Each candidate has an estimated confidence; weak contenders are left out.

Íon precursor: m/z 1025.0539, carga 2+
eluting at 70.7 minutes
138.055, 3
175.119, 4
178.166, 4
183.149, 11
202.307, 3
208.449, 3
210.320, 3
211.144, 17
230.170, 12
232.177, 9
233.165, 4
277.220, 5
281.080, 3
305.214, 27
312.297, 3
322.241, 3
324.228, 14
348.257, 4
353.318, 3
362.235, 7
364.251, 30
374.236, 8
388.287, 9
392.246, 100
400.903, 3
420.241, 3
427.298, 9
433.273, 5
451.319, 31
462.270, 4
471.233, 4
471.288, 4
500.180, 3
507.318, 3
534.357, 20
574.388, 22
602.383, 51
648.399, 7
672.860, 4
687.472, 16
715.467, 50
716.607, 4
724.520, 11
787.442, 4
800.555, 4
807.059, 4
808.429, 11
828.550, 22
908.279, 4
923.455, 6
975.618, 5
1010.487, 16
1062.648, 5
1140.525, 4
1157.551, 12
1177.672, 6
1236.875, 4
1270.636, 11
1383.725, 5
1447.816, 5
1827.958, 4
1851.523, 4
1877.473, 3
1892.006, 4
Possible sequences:
1) [TMTpro]-SPLIIFSDC[Carbamidomethyl]NM[Oxidation]K[TMTpro]	99%
Modified residues: a TMTpro tag on the N-terminus, carbamidomethylation on C9, oxidation on M11 and a TMTpro tag on K12; Theoretical neutral mass: 2048.0932 Da; Precursor error: +0.0 ppm; Intensity explained: 73%; Bond coverage: 8 of 11; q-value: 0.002; Source protein: 4-trimethylaminobutyraldehyde dehydrogenase (Aldh9a1, Q9JLJ3); Location: 259-270; Order taken from the database: P2-L3, C9-M11
Peak annotations: y1 (451.319), b1 (392.246), b3 (602.383), b4 (715.467), b5 (828.550), b6 (975.618), b7 (1062.648), b8 (1177.672), y2-CH4SO (534.357), y3-CH4SO (648.399), y4-CH4SO (808.429), y5-CH4SO (923.455), y6-CH4SO (1010.487), y7-CH4SO (1157.551), y8-CH4SO (1270.636), y9-CH4SO (1383.725), b2-H2O (471.288), a1 (364.251), a3 (574.388), a4 (687.472), a5 (800.555), internal-PL-CO (183.149), internal-PL (211.144), internal-PLI (324.228), intact tag (305.214)

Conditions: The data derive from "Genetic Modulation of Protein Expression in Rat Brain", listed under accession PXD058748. The sample is from Rattus norvegicus. The peptides result from digestion with trypsin. Acquired on Orbitrap Fusion with HCD.